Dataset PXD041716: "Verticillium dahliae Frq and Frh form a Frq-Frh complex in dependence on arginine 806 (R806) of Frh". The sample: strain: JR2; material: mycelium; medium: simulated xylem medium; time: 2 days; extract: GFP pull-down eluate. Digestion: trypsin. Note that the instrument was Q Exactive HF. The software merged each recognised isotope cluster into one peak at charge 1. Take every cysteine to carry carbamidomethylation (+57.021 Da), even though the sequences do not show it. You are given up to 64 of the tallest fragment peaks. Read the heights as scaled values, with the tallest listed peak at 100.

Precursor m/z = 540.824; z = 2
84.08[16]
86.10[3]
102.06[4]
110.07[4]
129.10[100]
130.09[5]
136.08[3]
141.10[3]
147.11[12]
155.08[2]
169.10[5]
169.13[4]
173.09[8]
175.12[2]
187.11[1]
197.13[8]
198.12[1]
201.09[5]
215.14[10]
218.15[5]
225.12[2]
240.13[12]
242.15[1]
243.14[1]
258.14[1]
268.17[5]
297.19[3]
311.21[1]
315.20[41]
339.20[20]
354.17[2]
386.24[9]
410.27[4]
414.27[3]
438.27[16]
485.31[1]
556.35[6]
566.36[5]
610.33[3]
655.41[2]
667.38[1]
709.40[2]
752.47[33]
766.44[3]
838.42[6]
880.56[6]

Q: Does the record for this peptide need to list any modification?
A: The answer is no.

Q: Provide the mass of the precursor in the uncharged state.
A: Multiplying (m/z − 1.00728) by 2 gives a neutral mass of 1079.633 Da.

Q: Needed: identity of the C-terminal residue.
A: Lysine [K].

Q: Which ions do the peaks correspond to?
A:
147.11,y1
218.15,y2
315.20,y3
414.27,y4
485.31,y5
556.35,y6
655.41,y7
752.47,y8
880.56,y9
201.09,b2
667.38,b7
766.44,b8
129.10,y1-H2O
130.09,y1-NH3
297.19,y3-H2O
173.09,a2
242.15,internal-VAA
268.17,internal-PVA
339.20,internal-PVAA
438.27,internal-PVAAV
84.08,Imm-K-NH3
102.06,Imm-E

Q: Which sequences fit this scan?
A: AEKPVAAVPAK
Est. probability: 0.99

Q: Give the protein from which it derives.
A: Uncharacterized protein (VDGE_05932, A0A444RZJ4), residues 1388 to 1398 (other genes whose proteins hold it: 1).

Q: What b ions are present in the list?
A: b2, b7 and b8.

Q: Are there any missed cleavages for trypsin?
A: There are none.

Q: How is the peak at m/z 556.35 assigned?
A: What appears at m/z 556.35 is y6, namely the last 6 residues (AAVPAK), charge 1+.